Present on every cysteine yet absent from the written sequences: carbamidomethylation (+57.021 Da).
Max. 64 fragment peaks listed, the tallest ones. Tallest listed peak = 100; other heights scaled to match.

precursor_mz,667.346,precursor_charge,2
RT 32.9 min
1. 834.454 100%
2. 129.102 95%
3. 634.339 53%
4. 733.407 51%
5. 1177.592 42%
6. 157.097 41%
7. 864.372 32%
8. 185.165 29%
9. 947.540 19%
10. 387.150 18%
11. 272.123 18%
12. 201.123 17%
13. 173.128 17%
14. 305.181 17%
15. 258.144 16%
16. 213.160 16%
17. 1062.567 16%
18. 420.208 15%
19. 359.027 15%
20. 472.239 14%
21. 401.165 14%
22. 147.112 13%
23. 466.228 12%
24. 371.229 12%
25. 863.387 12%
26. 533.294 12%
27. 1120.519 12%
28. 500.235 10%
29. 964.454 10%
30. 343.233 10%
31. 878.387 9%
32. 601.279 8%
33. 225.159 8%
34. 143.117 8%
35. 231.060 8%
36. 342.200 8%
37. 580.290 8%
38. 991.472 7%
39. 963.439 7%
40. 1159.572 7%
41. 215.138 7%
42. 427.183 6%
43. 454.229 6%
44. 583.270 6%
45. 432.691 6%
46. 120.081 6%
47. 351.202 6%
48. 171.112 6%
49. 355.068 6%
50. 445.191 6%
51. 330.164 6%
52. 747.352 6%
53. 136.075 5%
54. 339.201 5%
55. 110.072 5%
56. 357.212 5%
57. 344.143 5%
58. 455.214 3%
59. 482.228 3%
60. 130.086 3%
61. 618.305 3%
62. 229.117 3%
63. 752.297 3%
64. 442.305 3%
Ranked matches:
#1 GVN(deam)DLTVTLDSAK	near certain
Mods: deamidation on N3
Elemental formula: C56H96N14O23
Monoisotopic mass: 1332.6773 Da
Intensity explained: 65%
Bond coverage: 10 of 12
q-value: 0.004
Protein match: Neuropeptide (NEZAVI_LOCUS15863, A0A9P0HVU8)
Location: 264-276
Species: Nezara viridula
Residues whose order the peaks leave open: G1-V2, S11-A12
Ions assigned:
129.10: a2
130.09: y1-NH3
147.11: y1
157.10: b2
201.12: y2-NH3
215.14: internal LT
229.12: internal DL
231.06: internal N(deam)D
272.12: b3
305.18: y3
330.16: internal DLT
344.14: internal N(deam)DL
387.15: b4
420.21: y4
445.19: internal N(deam)DLT
472.24: a5
482.23: b5-H2O
500.24: b5
533.29: y5
580.29: y11-H2O^2
583.27: b6-H2O
601.28: b6
634.34: y6
733.41: y7
834.45: y8
947.54: y9
1062.57: y10
1159.57: y11-H2O
1177.59: y11

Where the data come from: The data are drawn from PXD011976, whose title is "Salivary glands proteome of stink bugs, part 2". Source organism: Nezara viridula. The peptides come from proteins digested with trypsin. Data acquired on Q Exactive Plus.